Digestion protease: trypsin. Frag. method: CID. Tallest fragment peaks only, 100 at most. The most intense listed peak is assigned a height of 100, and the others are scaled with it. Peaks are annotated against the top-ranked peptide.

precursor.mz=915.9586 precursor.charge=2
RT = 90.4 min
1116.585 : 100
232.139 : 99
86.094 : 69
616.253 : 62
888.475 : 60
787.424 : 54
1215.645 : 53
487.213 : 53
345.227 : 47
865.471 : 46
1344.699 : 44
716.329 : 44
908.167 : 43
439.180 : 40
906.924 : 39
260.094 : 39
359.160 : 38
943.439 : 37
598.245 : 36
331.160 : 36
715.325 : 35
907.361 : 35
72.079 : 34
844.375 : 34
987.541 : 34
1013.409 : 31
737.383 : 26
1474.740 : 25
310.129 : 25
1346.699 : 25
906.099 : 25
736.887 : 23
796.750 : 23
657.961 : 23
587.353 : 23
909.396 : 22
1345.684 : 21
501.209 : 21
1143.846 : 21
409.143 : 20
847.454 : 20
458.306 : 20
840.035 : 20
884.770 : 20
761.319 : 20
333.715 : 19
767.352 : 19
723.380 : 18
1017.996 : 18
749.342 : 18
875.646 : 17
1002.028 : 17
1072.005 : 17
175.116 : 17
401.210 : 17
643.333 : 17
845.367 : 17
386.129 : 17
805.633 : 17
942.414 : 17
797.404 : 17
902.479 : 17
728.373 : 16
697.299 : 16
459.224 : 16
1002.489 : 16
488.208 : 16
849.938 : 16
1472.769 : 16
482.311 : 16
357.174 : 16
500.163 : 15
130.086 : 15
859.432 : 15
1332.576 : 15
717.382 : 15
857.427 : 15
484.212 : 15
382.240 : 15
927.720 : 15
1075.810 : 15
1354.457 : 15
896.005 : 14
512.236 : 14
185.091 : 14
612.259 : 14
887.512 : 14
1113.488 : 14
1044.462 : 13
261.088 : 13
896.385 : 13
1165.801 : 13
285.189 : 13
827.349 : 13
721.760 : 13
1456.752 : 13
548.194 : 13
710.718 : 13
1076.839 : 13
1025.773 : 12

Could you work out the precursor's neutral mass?
1829.903 Da [(m/z − 1.00728) × 2].

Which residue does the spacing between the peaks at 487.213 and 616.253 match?
It works out to 129.040, which fits glutamate (E) (residue mass 129.043).

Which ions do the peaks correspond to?
y10 = 1116.585; y2 = 232.139; imm L/I = 86.094; b6 = 616.253; y8 = 888.475; y7 = 787.424; y11 = 1215.645; b5 = 487.213; y3 = 345.227; y12 = 1344.699; b4 = 359.160; b9 = 943.439; b6-H2O = 598.245; a4 = 331.160; b7 = 715.325; imm V = 72.079; b8 = 844.375; y9 = 987.541; y13²⁺ M+1 = 737.383; y13²⁺ = 736.887; y5 = 587.353; y4 = 458.306; y1 = 175.116; y13-NH3²⁺ = 728.373; y13 = 1472.769; int. VQE = 357.174; b8-NH3 = 827.349

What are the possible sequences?
1. SGDVQEVEVTAEELIGR (prob. 0.99)

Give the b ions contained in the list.
b4, b5, b6, b7, b8 and b9.

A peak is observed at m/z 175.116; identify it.
The ion observed at m/z 175.116 is y1. It represents the last residue (R), charge 1+.

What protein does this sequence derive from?
NAD-dependent epimerase/dehydratase family protein (kefC, I3R641), residues 561 to 577.